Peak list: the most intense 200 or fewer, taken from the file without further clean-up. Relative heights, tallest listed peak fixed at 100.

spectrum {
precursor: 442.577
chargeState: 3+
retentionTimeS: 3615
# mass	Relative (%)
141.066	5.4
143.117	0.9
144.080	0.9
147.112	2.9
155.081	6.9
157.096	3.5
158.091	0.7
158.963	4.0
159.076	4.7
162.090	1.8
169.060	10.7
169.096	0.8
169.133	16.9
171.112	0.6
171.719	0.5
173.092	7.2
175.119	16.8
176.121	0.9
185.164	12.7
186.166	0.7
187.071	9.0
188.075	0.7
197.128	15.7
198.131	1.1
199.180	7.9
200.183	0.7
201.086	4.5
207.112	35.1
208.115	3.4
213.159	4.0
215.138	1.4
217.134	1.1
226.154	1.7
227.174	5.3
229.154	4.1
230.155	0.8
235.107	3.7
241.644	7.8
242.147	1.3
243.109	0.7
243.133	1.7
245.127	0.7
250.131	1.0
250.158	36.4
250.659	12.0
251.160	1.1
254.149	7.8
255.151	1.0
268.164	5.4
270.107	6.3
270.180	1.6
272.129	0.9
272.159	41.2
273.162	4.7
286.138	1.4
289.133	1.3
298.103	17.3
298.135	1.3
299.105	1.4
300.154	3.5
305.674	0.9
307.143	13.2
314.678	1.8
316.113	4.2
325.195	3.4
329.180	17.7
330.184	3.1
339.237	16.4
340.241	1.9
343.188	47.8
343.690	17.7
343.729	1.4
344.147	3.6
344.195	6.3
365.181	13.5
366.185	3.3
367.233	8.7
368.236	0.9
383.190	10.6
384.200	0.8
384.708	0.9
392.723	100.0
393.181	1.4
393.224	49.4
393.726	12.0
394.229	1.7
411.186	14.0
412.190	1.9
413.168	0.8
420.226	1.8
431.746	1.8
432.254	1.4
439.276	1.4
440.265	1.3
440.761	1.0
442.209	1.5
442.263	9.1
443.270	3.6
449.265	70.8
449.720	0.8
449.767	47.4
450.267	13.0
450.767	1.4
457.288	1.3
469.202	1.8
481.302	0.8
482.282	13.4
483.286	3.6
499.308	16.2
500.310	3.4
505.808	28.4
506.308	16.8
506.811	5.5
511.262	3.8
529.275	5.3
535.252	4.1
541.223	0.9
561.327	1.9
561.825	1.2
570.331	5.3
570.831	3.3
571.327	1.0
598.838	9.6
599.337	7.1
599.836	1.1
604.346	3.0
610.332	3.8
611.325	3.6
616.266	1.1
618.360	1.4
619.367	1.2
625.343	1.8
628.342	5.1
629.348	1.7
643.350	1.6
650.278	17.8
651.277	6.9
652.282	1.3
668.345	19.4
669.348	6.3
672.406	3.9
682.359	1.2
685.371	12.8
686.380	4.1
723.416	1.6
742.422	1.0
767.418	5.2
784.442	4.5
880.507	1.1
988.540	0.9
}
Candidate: EGELLVGEPARR (99%)
Mods: none
Chemical formula: C56H96N18O19
Theoretical neutral mass: 1324.7099 Da
Bonds covered: 9 of 11
From protein: Chaperone protein DnaK (dnaK, R9TBL4)
Protein positions: 49-60
Precursor neutral mass: 1324.709 Da
Order not fixed by the main ion series: P9-R11
Fragment matches: 175.119 y1+, 499.308 y4+, 250.158 y4++, 628.342 y5+, 314.678 y5++, 685.371 y6+, 343.188 y6++, 784.442 y7+, 392.723 y7++, 449.265 y8++, 505.808 y9++, 570.331 y10++, 598.838 y11++, 187.071 b2+, 316.113 b3+, 158.091 y1-NH3+, 482.282 y4-NH3+, 241.644 y4-NH3++, 610.332 y5-H2O+, 611.325 y5-NH3+, 305.674 y5-H2O++, 668.345 y6-NH3+, 767.418 y7-NH3+, 880.507 y8-NH3+, 440.265 y8-H2O++, 561.327 y10-H2O++, 169.060 b2-H2O+, 298.103 b3-H2O+, 411.186 b4-H2O+, 159.076 a2+, 157.096 int(VG), 169.096 int(PA), 185.164 int(LV-CO), 199.180 int(LL-CO), 213.159 int(LV), 215.138 int(EL-CO), 227.174 int(LL), 243.133 int(EL), 270.180 int(LVG), 286.138 int(VGE), 300.154 int(GEL), 325.195 int(PAR), 383.190 int(VGEP), 176.121 y1+ isotope, 186.166 int(LV-CO) isotope, 188.075 b2+ isotope, 200.183 int(LL-CO) isotope, 242.147 y4-NH3++ isotope, 250.659 y4++ isotope, 251.160 y4++ 2nd isotope, 299.105 b3-H2O+ isotope, 343.690 y6++ isotope, 344.195 y6++ 2nd isotope, 393.224 y7++ isotope, 393.726 y7++ 2nd isotope, 394.229 y7++ 3rd isotope, 412.190 b4-H2O+ isotope, 449.767 y8++ isotope, 450.267 y8++ 2nd isotope, 450.767 y8++ 3rd isotope, 483.286 y4-NH3+ isotope, 500.310 y4+ isotope, 506.308 y9++ isotope, 506.811 y9++ 2nd isotope, 561.825 y10-H2O++ isotope, 570.831 y10++ isotope, 571.327 y10++ 2nd isotope, 599.337 y11++ isotope, 599.836 y11++ 2nd isotope, 629.348 y5+ isotope, 669.348 y6-NH3+ isotope, 686.380 y6+ isotope

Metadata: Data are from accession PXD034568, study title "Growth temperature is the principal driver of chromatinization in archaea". Experimental condition: organism: Methanomassiliicoccus luminyensis; strain: DSM 25720; material: cells; extract: whole cell extract; time: 10 days growth. The protease used was trypsin. Acquired on Q Exactive with HCD.